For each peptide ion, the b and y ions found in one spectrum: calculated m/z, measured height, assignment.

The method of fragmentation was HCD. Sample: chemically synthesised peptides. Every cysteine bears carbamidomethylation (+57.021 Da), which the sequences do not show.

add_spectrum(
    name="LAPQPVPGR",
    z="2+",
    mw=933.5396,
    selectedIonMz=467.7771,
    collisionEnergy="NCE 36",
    mz=np.array([175.119, 185.128, 263.161, 329.193, 375.716, 428.262, 525.314, 653.373, 750.426]),
    intensity=np.array([3, 2, 1, 14, 2, 2, 100, 3, 9]),
    ion=["y1", "b2", "y5^2", "y3", "y7^2", "y4", "y5", "y6", "y7"]
)

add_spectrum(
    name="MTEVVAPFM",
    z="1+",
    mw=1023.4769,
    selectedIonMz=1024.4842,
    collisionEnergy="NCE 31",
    mz=np.array([233.095, 297.127, 362.138, 394.180, 461.206, 465.217, 560.275, 631.312]),
    intensity=np.array([14, 35, 56, 100, 71, 44, 16, 7]),
    ion=["b2", "y2", "b3", "y3", "b4", "y4", "b5", "b6"]
)

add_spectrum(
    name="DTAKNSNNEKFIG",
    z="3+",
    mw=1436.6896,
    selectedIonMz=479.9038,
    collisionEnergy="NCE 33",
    mz=np.array([189.123, 217.082, 288.119, 309.148, 336.192, 416.214, 423.191, 464.287, 487.712, 530.257, 575.796, 593.329, 611.315, 617.289, 625.294, 707.372, 731.332, 845.375, 974.417, 1022.490, 1102.512]),
    intensity=np.array([51, 100, 5, 3, 10, 13, 6, 36, 3, 20, 12, 17, 56, 52, 75, 11, 13, 6, 18, 6, 7]),
    ion=["y2", "b2", "b3", "b6^2", "y3", "b4", "b8^2", "y4", "b9^2", "b5", "y10^2", "y5", "y11^2", "b6", "b11^2", "y6", "b7", "b8", "b9", "y9", "b10"]
)